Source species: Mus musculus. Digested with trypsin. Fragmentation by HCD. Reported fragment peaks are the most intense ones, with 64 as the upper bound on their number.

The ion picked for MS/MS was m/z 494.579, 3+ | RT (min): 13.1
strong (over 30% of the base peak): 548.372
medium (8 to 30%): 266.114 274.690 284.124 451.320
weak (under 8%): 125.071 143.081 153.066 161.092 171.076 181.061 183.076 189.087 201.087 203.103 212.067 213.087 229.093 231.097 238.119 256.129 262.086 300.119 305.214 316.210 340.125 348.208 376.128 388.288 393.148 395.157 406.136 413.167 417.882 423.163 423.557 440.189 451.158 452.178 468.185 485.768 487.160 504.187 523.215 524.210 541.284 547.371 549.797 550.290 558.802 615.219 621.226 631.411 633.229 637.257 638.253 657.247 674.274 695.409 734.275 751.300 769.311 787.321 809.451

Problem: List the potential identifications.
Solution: (ac)-ASTEGANNM(ox)PK(tmtpro) - near certain

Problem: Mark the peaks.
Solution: y1 (451.320); y2 (548.372); y2^2 (274.690); y3 (695.409); y3^2 (348.208); y4 (809.451); b2 (201.087); b8 (787.321); y3-CH4SO (631.411); y3-CH4SO^2 (316.210); b2-H2O (183.076); b3-H2O (284.124); b4-H2O (413.167); b8-H2O (769.311); internal ST-CO (161.092); internal ST-H2O (171.076); internal ST (189.087); internal TE-CO (203.103); internal TE-H2O (213.087); internal NN (229.093); internal TE (231.097); internal NM(ox) (262.086); internal NNM(ox) (376.128); intact tag (305.214)

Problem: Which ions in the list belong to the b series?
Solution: b2 and b8.

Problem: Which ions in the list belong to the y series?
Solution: y1, y2, y3 and y4.

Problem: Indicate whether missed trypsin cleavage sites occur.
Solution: Missed cleavages: none.

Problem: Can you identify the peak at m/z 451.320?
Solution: mz=451.320; ion=y1; description=the last residue (K), charge 1+